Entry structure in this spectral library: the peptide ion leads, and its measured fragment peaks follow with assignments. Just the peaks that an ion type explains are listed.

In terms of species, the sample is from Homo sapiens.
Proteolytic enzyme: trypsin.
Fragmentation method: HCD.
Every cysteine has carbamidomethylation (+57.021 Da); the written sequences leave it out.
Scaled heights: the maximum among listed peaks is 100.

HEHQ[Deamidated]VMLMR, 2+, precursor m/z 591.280
267.135 : 6 (y4-NH3++)
366.178 : 4 (int. HQ[Deamidated]V)
378.140 : 5 (int. EHQ[Deamidated]-H2O)
386.158 : 21 (b3-H2O)
396.151 : 4 (int. EHQ[Deamidated])
419.244 : 5 (y3)
458.231 : 20 (y7++)
513.748 : 7 (y8-H2O++)
522.752 : 4 (y8++)
550.285 : 14 (y4)
582.274 : 7 (p-H2O++)
632.333 : 6 (y5-NH3)
649.354 : 28 (y5)
763.320 : 3 (b6)
778.395 : 41 (y6)
876.406 : 4 (b7)
898.437 : 5 (y7-NH3)
915.455 : 100 (y7)
1026.488 : 3 (y8-H2O)
1044.499 : 28 (y8)
Probability correct: 99%

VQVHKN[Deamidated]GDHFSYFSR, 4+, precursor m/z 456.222
120.081 : 86 (imm. F)
136.076 : 41 (imm. Y)
158.093 : 8 (y1-NH3)
175.119 : 33 (y1)
200.140 : 20 (a2)
207.112 : 9 (int. FS-CO)
209.141 : 6 (int. VH-CO)
210.124 : 7 (b2-H2O)
211.108 : 8 (b2-NH3)
228.135 : 20 (b2)
235.109 : 6 (int. FS)
237.135 : 19 (int. VH)
245.125 : 7 (y2-NH3)
262.151 : 9 (y2)
266.162 : 14 (int. HK)
285.135 : 6 (int. HF)
310.115 : 8 (int. GDH)
365.191 : 6 (int. QVH)
381.189 : 5 (int. HKN[Deamidated])
392.194 : 5 (y3-NH3)
395.186 : 5 (y6-NH3++)
409.220 : 23 (y3)
425.142 : 7 (int. N[Deamidated]GDH)
472.226 : 14 (y7++)
499.229 : 16 (y12+++)
508.748 : 5 (b9++)
549.246 : 6 (y9-H2O++)
558.250 : 20 (y9++)
572.285 : 34 (y4)
606.757 : 7 (y10-H2O++)
607.257 : 8 (y10-H2O++ isotope)
615.764 : 20 (y10++)
641.306 : 7 (y5-H2O)
659.316 : 100 (y5)
670.806 : 6 (y11-H2O++)
679.810 : 12 (y11++)
748.340 : 7 (y12++)
788.369 : 5 (y6-H2O)
806.385 : 51 (y6)
943.445 : 9 (y7)
1115.489 : 5 (y9)
1230.520 : 9 (y10)
Probability correct: 99%

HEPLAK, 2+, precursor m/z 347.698
110.072 : 53 (imm. H)
129.103 : 44 (y1-H2O)
130.087 : 37 (y1-NH3)
147.114 : 39 (y1)
183.150 : 7 (int. PL-CO)
200.141 : 7 (y2-H2O)
211.146 : 12 (int. PL)
218.151 : 33 (y2)
239.115 : 32 (a2)
249.100 : 26 (b2-H2O)
267.110 : 100 (b2)
282.184 : 11 (int. PLA)
331.235 : 6 (y3)
364.164 : 4 (b3)
411.228 : 4 (int. EPLA)
428.289 : 41 (y4)
449.254 : 5 (a4)
477.249 : 23 (b4)
520.292 : 9 (a5)
539.323 : 13 (y5-H2O)
548.286 : 18 (b5)
557.334 : 10 (y5)
Probability correct: 99%